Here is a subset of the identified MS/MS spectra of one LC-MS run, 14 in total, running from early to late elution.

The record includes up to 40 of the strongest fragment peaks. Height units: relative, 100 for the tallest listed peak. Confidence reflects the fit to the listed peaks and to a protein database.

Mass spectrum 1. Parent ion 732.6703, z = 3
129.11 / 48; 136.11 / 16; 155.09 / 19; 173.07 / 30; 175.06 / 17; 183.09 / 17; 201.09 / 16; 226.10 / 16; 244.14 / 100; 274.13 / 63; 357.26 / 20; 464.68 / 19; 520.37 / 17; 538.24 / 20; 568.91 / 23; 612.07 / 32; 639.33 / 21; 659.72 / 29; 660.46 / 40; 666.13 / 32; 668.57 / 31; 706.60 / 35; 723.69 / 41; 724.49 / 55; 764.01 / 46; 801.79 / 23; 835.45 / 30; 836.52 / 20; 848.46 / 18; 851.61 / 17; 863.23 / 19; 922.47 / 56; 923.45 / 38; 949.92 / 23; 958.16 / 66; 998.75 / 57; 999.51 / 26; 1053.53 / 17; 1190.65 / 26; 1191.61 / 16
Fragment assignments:
* 244.14 = y2 +PK
* 357.26 = y3 +L
* 520.37 = y4 +Y
* 835.45 = y7 +DAE
* 922.47 = y8 +S
* 612.07 = y11^2 +GNE
* 863.23 = y16^2
* 949.92 = y18^2 +SS
* 998.75 = y19^2 +P
* 666.13 = y19^3
* 201.09 = b2 +EA
* 129.11 = y1-18
* 226.10 = y2-18
* 183.09 = b2-18
* 639.33 = b7-18
* 173.07 = a2
* 136.11 = imm. Y
* 836.52 = y7 iso1
* 923.45 = y8 iso1
Peptide: EAPSSKGETSGNESDAEYLPK, probable
Monoisotopic mass: 2194.9866 Da | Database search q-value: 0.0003

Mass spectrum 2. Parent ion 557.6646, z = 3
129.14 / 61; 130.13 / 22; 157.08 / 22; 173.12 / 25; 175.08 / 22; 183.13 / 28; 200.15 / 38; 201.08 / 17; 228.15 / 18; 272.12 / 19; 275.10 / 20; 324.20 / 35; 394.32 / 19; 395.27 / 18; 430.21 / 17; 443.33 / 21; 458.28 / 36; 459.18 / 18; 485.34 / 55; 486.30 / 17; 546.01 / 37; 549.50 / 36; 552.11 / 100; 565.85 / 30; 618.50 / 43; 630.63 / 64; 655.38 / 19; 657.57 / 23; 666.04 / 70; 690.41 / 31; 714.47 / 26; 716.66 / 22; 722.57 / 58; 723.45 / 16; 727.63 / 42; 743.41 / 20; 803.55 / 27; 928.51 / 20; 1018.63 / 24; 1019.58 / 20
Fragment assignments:
* 275.10 = y2 +KK
* 690.41 = y6
* 803.55 = y7 +L
* 1018.63 = y9 +SQ
* 630.63 = y11^2 +LQ
* 666.04 = y12^2 +A
* 722.57 = y13^2 +L
* 228.15 = b2 +QV
* 129.14 = y1-18
* 324.20 = b3-17
* 394.32 = b4-18
* 200.15 = a2
* 552.11 = parent-18^3
* 1019.58 = y9 iso1
Peptide: QVLALQSQLADTKKK, confident
Monoisotopic mass: 1669.9727 Da | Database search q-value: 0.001

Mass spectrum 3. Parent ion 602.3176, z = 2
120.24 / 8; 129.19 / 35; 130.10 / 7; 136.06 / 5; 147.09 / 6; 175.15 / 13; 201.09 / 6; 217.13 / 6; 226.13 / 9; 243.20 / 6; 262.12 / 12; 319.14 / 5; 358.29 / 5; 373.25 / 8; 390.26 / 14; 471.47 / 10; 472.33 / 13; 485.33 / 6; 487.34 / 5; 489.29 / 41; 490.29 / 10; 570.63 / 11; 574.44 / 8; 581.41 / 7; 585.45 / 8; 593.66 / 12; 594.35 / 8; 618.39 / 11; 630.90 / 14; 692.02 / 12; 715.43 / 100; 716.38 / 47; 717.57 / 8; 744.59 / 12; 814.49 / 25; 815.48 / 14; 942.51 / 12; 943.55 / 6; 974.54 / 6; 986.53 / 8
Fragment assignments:
* 175.15 = y1 +R
* 618.39 = y4 +EWQ
* 715.43 = y5 +P
* 814.49 = y6 +V
* 942.51 = y7 +K
* 262.12 = b2 +FN
* 390.26 = b3 +K
* 373.25 = b3-17
* 489.29 = y3 or b4
* 593.66 = parent-18^2
* 716.38 = y5 iso1
* 815.48 = y6 iso1
* 943.55 = y7 iso1
Peptide: FNKVPEWQR, confident
Monoisotopic mass: 1202.6196 Da | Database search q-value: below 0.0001

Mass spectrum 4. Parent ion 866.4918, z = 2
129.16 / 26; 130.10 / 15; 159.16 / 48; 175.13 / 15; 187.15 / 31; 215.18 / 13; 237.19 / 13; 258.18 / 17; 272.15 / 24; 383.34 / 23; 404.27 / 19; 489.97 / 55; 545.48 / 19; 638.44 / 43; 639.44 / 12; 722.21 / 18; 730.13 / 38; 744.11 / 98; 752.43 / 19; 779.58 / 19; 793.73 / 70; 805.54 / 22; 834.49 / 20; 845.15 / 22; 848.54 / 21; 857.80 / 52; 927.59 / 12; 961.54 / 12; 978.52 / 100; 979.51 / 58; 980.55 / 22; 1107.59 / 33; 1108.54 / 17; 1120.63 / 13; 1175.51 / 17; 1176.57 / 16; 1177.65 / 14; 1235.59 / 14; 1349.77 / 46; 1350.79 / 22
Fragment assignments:
* 383.34 = y3 +HVK
* 927.59 = y8
* 258.18 = b2 +TR
* 805.54 = b7
* 1120.63 = b10 +TLT
* 1349.77 = b12 +TQ
* 744.11 = b13^2 +H
* 793.73 = b14^2 +V
* 129.16 = y1-18
* 404.27 = b3-17
* 857.80 = parent-18^2
* 1350.79 = b12 iso1
Peptide: TRYTALVTLTTQHVK, probable
Monoisotopic mass: 1730.9679 Da | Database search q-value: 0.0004

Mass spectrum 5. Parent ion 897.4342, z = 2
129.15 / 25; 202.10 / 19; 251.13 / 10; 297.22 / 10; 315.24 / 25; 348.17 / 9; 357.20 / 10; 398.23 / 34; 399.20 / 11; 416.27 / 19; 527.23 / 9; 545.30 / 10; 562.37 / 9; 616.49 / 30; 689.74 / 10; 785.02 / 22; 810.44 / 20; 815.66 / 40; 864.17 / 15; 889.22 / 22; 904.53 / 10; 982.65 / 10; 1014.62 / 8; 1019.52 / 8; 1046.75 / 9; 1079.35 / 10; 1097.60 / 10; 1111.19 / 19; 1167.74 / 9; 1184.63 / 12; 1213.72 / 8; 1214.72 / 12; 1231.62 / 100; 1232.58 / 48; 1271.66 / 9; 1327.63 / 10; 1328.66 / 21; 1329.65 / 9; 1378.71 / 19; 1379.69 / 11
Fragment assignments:
* 562.37 = y5
* 904.53 = y8 +NDI
* 1019.52 = y9 +D
* 1231.62 = y11 +PD
* 616.49 = y11^2
* 1378.71 = y12 +F
* 202.10 = b2 +NS
* 315.24 = b3 +L
* 416.27 = b4 +T
* 129.15 = y1-18
* 297.22 = b3-18
* 398.23 = b4-18
* 815.66 = b15-18^2
* 545.30 = b5-18 or y5-17
* 1379.69 = y12 iso1
Peptide: NSLTFPDDNDISKEAK, probable
Monoisotopic mass: 1792.8479 Da | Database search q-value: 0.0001

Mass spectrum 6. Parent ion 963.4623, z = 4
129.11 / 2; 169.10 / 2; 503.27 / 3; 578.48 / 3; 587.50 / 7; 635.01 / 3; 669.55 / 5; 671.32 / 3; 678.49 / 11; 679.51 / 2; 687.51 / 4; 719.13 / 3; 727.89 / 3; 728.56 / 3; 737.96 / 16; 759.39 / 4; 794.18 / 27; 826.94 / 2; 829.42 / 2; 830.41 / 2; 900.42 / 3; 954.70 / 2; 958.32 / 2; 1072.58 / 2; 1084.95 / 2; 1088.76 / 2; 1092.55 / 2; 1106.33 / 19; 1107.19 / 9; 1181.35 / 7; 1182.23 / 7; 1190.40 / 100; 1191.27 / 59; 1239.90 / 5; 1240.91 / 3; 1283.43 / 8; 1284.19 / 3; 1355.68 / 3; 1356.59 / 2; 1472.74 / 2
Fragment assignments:
* 759.39 = y7
* 1092.55 = y10 +TEC
* 1106.33 = y20^2
* 737.96 = y20^3
* 1190.40 = y22^2 +PA
* 794.18 = y22^3
* 1239.90 = y23^2 +V
* 826.94 = y23^3
* 1283.43 = y24^2 +S
* 503.27 = b5
* 671.32 = b7 +PA
* 829.42 = b9 +SA
* 900.42 = b10 +A
* 1072.58 = b12 +GD
* 587.50 = b13^2 +T
* 687.51 = b15^2 +LS
* 1472.74 = b16 +V
* 954.70 = b21^2
* 129.11 = y1-18
* 1355.68 = b15-18
* 678.49 = b15-18^2
Peptide: TKGDTPASAAGDTLSVPAPAVQHEDTIKTECPNTNEGK, probable
Monoisotopic mass: 3849.8327 Da | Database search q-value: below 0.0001

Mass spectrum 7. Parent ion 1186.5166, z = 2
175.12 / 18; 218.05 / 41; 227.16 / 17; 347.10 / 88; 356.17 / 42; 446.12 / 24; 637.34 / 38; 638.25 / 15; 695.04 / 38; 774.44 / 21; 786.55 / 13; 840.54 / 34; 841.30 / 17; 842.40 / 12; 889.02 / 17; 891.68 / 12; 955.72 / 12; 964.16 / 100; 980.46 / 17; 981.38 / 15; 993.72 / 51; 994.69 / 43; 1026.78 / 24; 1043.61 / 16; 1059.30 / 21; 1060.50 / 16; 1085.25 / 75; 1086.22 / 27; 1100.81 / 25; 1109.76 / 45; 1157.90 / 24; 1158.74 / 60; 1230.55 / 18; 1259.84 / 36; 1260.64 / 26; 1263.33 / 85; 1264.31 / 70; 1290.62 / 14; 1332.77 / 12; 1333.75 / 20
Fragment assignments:
* 637.34 = y5
* 774.44 = y6 +H
* 1230.55 = y10
* 786.55 = y13^2 +PED
* 964.16 = y16^2 +PEE
* 218.05 = b2 +NC
* 347.10 = b3 +E
* 446.12 = b4 +V
* 638.25 = y5 iso1
Peptide: NCEVPEEPEDEDLVHPTYEK, probable
Monoisotopic mass: 2371.0162 Da | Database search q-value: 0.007

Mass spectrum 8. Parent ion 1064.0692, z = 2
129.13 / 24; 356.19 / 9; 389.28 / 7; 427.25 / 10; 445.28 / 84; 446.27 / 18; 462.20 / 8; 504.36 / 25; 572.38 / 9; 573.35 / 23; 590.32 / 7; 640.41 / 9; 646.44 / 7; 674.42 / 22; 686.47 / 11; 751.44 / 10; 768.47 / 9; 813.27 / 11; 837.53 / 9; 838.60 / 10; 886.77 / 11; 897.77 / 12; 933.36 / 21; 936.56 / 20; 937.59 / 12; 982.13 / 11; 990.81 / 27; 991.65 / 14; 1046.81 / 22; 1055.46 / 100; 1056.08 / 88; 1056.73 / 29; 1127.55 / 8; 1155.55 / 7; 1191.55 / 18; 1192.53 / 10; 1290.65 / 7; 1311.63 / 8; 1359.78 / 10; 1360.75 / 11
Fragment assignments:
* 445.28 = y4
* 573.35 = y5 +K
* 686.47 = y6 +L
* 1155.55 = y11
* 1359.78 = y13 +GF
* 813.27 = y15^2 +HQ
* 886.77 = y16^2 +F
* 356.19 = b3 +QVQ
* 640.41 = b5 +FH
* 768.47 = b6 +Q
* 129.13 = y1-18
* 427.25 = y4-18
* 751.44 = b6-17
* 1127.55 = b10-17
* 1311.63 = b12-17
* 1055.46 = parent-18^2
* 446.27 = y4 iso1
Peptide: QVQFHQGFGDLAILKPSNK, confident
Monoisotopic mass: 2126.1273 Da | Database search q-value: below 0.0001

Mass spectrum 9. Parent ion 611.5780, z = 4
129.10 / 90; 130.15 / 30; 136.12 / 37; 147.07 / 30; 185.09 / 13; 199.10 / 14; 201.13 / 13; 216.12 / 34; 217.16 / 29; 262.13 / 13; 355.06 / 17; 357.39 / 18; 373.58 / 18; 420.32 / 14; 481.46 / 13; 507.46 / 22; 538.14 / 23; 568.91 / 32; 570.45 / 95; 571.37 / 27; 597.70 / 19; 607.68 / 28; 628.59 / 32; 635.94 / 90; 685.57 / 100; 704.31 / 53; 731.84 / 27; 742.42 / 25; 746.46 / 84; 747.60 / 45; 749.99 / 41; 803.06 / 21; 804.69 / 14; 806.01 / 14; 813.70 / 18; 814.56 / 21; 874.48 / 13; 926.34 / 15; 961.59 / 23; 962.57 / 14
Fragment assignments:
* 147.07 = y1 +K
* 746.46 = y6
* 874.48 = y7 +K
* 961.59 = y8 +S
* 481.46 = y8^2
* 803.06 = y14^2
* 420.32 = b7^2
* 570.45 = b10^2 +GEN
* 635.94 = b11^2 +M
* 685.57 = b12^2 +V
* 129.10 = y1-18
* 538.14 = y9^2 or b5-17
* 747.60 = y6 iso1
* 962.57 = y8 iso1
Peptide: GDLIRHFGENMVISKPQNLFK, probable
Monoisotopic mass: 2442.2842 Da | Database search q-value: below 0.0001

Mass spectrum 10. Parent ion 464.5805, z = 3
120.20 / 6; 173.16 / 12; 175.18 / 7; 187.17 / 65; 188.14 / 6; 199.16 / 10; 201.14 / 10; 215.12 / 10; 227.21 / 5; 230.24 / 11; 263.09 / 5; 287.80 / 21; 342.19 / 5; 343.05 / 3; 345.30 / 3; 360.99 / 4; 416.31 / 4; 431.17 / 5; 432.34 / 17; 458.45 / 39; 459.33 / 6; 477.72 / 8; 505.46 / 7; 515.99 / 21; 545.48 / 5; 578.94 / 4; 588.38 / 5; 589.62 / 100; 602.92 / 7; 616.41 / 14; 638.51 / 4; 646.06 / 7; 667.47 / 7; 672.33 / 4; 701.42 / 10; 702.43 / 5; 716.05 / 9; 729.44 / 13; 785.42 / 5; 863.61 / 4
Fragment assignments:
* 175.18 = y1 +R
* 230.24 = y3^2 +RQ
* 287.80 = y4^2 +D
* 458.45 = y7^2 +ILD
* 515.99 = y8^2 +D
* 589.62 = y9^2 +F
* 646.06 = y10^2 +L
* 215.12 = b2 +TL
* 545.48 = b9^2
* 672.33 = y5-17
* 785.42 = y6-17
* 187.17 = a2
* 120.20 = imm. F
Peptide: TLFDILDDRQR, confident
Monoisotopic mass: 1390.7205 Da | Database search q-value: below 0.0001

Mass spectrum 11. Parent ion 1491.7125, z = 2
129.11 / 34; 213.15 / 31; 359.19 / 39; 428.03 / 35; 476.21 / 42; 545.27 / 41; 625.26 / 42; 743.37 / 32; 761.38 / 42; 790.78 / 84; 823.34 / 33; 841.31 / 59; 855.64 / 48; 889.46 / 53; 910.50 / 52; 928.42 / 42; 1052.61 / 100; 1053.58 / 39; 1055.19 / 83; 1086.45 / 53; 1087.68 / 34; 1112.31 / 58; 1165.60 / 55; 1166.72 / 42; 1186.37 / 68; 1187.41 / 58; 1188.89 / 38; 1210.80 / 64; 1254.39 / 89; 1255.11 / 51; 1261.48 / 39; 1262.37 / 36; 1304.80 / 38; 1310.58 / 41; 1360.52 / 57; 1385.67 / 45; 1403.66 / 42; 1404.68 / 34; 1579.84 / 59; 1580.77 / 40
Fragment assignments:
* 889.46 = y8
* 1052.61 = y9 +Y
* 1165.60 = y10 +I
* 1385.67 = y12 +GY
* 1579.84 = y14 +PP
* 1210.80 = y22^2
* 1254.39 = y23^2 +S
* 476.21 = b5
* 761.38 = b8 +SPT
* 1086.45 = b11 +PDI
* 1403.66 = b14 +TSE
* 129.11 = y1-18
* 359.19 = b4-18
* 545.27 = b6-18
* 743.37 = b8-18
* 1053.58 = y9 iso1
* 1166.72 = y10 iso1
* 1404.68 = b14 iso1
* 1580.77 = y14 iso1
Peptide: MSSAVSPTPDITSEPPGYIYSSNFHAVK, probable
Monoisotopic mass: 2981.4117 Da | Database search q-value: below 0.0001

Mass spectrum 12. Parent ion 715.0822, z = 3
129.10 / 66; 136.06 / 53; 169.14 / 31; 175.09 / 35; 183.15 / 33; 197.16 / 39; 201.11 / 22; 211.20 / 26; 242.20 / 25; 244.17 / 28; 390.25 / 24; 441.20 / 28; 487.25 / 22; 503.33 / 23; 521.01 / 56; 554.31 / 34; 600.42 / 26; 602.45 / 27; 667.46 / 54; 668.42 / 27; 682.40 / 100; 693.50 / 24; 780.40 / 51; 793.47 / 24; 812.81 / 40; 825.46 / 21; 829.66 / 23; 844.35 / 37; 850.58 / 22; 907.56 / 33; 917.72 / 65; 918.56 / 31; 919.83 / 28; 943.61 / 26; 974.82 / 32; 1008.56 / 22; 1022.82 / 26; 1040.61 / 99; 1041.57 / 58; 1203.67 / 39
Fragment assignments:
* 175.09 = y1 +R
* 441.20 = y3 +HE
* 554.31 = y4 +L
* 667.46 = y5 +L
* 780.40 = y6 +L
* 943.61 = y7 +Y
* 1040.61 = y8 +P
* 521.01 = y8^2
* 1203.67 = y9 +Y
* 602.45 = y9^2
* 844.35 = y13^2
* 917.72 = y14^2 +F
* 1022.82 = y16^2 +PL
* 197.16 = b2 +VP
* 169.14 = a2
* 682.40 = b11^2 or y16^3
* 136.06 = imm. Y
* 668.42 = y5 iso1
* 1041.57 = y8 iso1
Peptide: VPLFEILKYPYLLLHER, confident
Monoisotopic mass: 2142.2241 Da | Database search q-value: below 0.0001

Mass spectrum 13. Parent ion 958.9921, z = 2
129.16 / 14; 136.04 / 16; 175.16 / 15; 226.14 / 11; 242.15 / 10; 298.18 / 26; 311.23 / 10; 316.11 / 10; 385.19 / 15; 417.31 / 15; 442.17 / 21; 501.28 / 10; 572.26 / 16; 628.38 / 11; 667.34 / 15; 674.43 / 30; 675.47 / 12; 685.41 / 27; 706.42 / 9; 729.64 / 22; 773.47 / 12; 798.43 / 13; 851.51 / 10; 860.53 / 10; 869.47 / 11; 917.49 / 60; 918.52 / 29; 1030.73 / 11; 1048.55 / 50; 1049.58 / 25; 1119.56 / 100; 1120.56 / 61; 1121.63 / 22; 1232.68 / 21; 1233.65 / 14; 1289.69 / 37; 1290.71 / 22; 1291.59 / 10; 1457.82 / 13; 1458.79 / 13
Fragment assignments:
* 175.16 = y1 +R
* 417.31 = y3 +LE
* 674.43 = y6 +GSL
* 773.47 = y7 +V
* 860.53 = y8 +S
* 917.49 = y9 +G
* 1048.55 = y10 +M
* 1119.56 = y11 +A
* 1232.68 = y12 +I
* 1289.69 = y13 +G
* 1457.82 = y15 +PA
* 729.64 = y15^2
* 316.11 = b3 +[Acetyl]-ATT
* 628.38 = b7
* 685.41 = b8 +G
* 798.43 = b9 +I
* 869.47 = b10 +A
* 298.18 = b3-18
* 385.19 = b4-18
* 442.17 = b5-18
* 667.34 = b8-18
* 851.51 = b10-18
* 675.47 = y6 iso1
* 918.52 = y9 iso1
* 1049.58 = y10 iso1
* 1120.56 = y11 iso1
* 1233.65 = y12 iso1
* 1290.71 = y13 iso1
* 1458.79 = y15 iso1
Peptide: [Acetyl]-ATTSGPAGIAMGSVGSLLER, confident
Monoisotopic mass: 1915.9673 Da | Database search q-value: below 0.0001

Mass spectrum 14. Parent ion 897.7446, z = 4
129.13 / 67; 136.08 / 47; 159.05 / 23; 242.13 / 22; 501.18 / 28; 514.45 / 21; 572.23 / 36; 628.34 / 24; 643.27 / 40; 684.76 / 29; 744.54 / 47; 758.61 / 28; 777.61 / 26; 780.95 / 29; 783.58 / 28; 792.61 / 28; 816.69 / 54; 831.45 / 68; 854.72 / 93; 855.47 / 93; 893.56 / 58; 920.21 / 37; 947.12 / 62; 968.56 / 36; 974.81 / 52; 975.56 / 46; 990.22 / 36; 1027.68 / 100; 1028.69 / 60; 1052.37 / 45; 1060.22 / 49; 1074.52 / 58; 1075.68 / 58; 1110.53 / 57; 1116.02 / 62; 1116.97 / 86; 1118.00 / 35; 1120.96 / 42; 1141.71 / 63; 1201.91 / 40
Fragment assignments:
* 514.45 = y9^2
* 1141.71 = y10 +N
* 1074.52 = b10
* 1060.22 = b19^2
* 1110.53 = b20^2 +T
* 783.58 = b21^3 +K
* 816.69 = b22^3 +V
* 854.72 = b23^3 +N
* 777.61 = b21-18^3
* 831.45 = b7 or y7
* 920.21 = y25^3 or b25^3
* 1027.68 = y9 or y18^2
* 893.56 = parent-18^4
Peptide: GDLREFLGGEIPLHQLDDLTKVNPVTLETVLR, probable
Monoisotopic mass: 3586.9359 Da | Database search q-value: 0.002

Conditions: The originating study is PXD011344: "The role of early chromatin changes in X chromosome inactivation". The sample is from Mus musculus. Sample details: strain: TX1072 female embryonic stem cell line or derived clone; material: embryonic stem cell nuclear extract; extract: anti-FLAG immunoprecipitation, on-bead digest. The proteins were cleaved with trypsin. Data were collected with HCD fragmentation on Orbitrap Fusion. Fragment masses are of low resolution, good to about 0.5 m/z.